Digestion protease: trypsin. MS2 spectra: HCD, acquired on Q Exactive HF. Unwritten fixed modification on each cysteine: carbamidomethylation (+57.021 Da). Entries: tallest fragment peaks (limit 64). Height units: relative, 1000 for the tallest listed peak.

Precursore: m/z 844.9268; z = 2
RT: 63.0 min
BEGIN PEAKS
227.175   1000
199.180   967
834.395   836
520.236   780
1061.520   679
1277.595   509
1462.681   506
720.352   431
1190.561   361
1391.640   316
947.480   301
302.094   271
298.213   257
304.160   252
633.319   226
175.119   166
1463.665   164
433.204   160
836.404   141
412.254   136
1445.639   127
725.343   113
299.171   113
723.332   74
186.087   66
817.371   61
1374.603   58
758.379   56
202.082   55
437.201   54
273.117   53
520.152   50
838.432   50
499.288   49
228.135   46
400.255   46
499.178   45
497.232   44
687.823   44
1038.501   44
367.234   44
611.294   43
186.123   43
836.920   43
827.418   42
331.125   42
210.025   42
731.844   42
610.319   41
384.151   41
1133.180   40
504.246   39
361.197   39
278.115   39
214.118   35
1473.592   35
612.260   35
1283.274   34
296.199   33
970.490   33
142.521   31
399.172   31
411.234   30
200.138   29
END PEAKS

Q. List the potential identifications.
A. ILANSENLNSISEER
Conf.: 0.99

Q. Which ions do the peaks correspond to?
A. 227.175 -> b2; 199.180 -> a2; 834.395 -> y7; 520.236 -> y4; 1061.520 -> y9; 1277.595 -> y11; 1462.681 -> y13; 720.352 -> y6; 1190.561 -> y10; 1391.640 -> y12; 947.480 -> y8; 298.213 -> b3; 304.160 -> y2; 633.319 -> y5; 175.119 -> y1; 433.204 -> y3; 412.254 -> b4; 1445.639 -> y13-NH3; 725.343 -> b7-NH3; 299.171 -> LAN internal; 723.332 -> y13-NH3^2; 186.087 -> AN internal; 817.371 -> y7-NH3; 1374.603 -> y12-NH3; 202.082 -> NS internal; 273.117 -> ANS internal; 838.432 -> b8-NH3; 499.288 -> b5; 228.135 -> NL internal; 331.125 -> NSE internal; 731.844 -> y13^2; 610.319 -> b6-H2O; 200.138 -> NL-CO internal

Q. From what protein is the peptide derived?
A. Flagellar protein FlbD (flbD, A0A0A7RLA7, Liquorilactobacillus hordei), residues 58 to 72.